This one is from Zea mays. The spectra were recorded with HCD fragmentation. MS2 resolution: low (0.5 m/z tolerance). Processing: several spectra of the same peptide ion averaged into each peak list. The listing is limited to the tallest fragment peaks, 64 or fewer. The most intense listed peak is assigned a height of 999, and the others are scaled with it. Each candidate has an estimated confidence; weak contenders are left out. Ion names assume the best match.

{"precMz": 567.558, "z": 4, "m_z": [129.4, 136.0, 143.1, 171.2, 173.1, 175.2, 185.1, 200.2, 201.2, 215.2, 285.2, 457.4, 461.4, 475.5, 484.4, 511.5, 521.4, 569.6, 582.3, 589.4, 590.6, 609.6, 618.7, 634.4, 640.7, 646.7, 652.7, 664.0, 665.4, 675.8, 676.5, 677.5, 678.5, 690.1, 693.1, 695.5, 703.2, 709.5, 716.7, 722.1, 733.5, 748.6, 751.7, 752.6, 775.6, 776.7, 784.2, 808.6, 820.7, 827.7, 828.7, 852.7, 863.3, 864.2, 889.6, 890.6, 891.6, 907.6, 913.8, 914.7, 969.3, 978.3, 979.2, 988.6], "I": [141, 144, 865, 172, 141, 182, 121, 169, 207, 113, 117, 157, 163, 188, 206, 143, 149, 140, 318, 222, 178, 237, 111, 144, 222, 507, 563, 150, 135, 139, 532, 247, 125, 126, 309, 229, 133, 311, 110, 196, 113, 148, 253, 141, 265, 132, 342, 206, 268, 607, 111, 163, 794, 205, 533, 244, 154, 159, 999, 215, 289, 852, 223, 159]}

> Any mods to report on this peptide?
No, nothing to report.

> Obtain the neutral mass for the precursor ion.
2266.203 Da, where the mass equals 4 times (m/z − 1.00728).

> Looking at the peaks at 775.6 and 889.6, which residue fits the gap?
The gap amounts to 114.0; the matching residue is asparagine (N) at residue mass 114.0.

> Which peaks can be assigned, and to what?
175.2 (y1); 589.4 (y5); 676.5 (y6); 775.6 (y7); 889.6 (y8); 988.6 (y9); 733.5 (y13^2+); 784.2 (y14^2+); 827.7 (y15^2+); 863.3 (y16^2+); 913.8 (y17^2+); 978.3 (y18^2+); 652.7 (y18^3+); 709.5 (y20^3+); 143.1 (b2); 200.2 (b3); 640.7 (b13^2+); 690.1 (b14^2+); 285.2 (a4); 677.5 (y6 M+1); 776.7 (y7 M+1); 890.6 (y8 M+1)

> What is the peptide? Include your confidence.
AAGIETASTRPSHVNVSSLTLR - confident

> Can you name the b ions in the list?
b2, b3, b13 and b14.